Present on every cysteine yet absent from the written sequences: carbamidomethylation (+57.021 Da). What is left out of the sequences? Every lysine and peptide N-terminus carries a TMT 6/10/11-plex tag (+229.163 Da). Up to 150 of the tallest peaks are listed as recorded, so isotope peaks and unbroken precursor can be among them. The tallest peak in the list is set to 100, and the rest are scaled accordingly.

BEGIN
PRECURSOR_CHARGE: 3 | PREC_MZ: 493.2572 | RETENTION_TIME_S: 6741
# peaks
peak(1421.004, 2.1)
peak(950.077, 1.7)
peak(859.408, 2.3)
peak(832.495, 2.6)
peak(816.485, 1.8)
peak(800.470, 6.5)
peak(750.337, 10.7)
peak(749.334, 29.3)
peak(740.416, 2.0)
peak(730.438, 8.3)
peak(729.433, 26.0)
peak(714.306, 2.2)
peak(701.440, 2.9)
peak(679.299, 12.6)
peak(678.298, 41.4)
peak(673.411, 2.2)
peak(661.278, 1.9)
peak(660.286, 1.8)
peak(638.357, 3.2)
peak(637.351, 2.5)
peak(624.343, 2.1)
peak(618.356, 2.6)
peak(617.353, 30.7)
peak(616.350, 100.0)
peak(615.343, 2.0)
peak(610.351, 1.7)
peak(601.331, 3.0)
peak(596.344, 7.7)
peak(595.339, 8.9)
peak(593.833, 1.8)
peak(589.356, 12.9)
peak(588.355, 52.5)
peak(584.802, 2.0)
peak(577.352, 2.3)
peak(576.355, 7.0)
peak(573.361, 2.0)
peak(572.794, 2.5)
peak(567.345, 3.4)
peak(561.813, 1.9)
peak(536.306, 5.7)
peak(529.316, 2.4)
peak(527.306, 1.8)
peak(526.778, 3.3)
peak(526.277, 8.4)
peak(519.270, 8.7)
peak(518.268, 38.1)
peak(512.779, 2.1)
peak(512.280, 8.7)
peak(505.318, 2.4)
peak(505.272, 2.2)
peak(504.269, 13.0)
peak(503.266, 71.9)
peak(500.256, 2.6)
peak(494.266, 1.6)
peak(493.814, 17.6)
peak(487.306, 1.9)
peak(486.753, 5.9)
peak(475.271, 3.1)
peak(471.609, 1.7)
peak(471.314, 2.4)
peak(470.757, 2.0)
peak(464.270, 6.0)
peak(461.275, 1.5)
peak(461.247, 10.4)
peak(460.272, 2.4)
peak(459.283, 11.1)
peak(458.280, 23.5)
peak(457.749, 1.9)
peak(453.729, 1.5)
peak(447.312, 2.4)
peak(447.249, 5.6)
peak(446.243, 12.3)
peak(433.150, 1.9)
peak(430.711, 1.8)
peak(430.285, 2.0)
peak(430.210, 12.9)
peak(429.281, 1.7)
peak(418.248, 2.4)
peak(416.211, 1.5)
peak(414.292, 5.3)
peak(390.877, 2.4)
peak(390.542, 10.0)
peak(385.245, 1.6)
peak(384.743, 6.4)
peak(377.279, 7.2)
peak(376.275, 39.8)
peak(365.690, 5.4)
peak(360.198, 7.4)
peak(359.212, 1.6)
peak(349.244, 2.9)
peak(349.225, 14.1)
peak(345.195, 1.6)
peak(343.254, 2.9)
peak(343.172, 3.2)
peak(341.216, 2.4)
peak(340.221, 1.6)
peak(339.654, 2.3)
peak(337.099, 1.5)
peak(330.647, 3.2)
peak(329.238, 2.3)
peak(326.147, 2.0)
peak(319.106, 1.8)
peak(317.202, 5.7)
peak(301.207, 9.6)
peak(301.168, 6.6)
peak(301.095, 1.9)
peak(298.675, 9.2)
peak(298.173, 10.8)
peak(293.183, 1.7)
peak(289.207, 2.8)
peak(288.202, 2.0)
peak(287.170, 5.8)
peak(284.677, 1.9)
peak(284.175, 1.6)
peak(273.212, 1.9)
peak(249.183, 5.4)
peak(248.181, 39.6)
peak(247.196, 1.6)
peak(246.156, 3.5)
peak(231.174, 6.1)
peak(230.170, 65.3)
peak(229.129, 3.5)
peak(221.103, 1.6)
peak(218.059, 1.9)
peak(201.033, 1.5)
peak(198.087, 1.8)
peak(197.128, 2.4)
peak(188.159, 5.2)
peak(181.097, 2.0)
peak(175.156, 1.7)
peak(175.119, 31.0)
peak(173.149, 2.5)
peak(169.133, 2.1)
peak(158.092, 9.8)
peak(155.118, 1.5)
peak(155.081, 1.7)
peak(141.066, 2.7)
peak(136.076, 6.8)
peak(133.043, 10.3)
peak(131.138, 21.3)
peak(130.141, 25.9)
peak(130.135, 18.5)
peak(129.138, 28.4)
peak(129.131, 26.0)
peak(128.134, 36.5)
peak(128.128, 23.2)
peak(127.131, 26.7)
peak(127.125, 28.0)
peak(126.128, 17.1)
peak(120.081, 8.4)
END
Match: SEGLLACGTNAR
Confidence: near certain, 99%
Elemental formula: C57[13C]4H105N18[15N]O21S; Bonds covered: 11 of 11; Protein: Semaphorin-7A (SEMA7A, O75326); Residues: 137-148; Protein's organism: Homo sapiens; Measured neutral mass: 1476.750 Da; Order not shown by the fragments: none
Peak labels:
- 126.128: reporter
- 127.125: reporter
- 127.131: reporter
- 128.128: reporter
- 128.134: reporter
- 129.131: reporter
- 129.138: reporter
- 130.135: reporter
- 130.141: reporter
- 131.138: reporter
- 133.043: imm(C(cam))
- 158.092: y1-NH3
- 175.119: y1
- 218.059: internal CG
- 229.129: y2-NH3
- 230.170: whole tag
- 231.174: whole tag isotope
- 246.156: y2
- 289.207: a1
- 301.095: internal CGT-H2O
- 317.202: b1
- 319.106: internal CGT
- 330.647: y6-H2O^2
- 339.654: y6^2
- 343.172: y3-NH3
- 360.198: y3
- 418.248: a2
- 433.150: internal CGTN
- 446.243: b2
- 447.249: b2 isotope
- 461.247: y4
- 475.271: a3
- 500.256: y5-H2O
- 503.266: b3
- 504.269: b3 isotope
- 505.272: b3 2nd isotope
- 518.268: y5
- 519.270: y5 isotope
- 588.355: a4
- 589.356: a4 isotope
- 616.350: b4
- 617.353: b4 isotope
- 618.356: b4 2nd isotope
- 660.286: y6-H2O
- 661.278: y6-NH3
- 678.298: y6
- 679.299: y6 isotope
- 701.440: a5
- 729.433: b5
- 730.438: b5 isotope
- 749.334: y7
- 750.337: y7 isotope
- 800.470: b6

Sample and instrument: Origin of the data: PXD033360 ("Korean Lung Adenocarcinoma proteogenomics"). The material is from Homo sapiens. Sample details: material: lung tissue; clinical group: never-smoker lung adenocarcinoma without EGFR or ALK alteration; extract: tryptic peptides, high-pH reversed-phase fraction, global proteome; fraction: 12. Proteins were cut into peptides with trypsin. How were the spectra acquired? On Q Exactive, using HCD.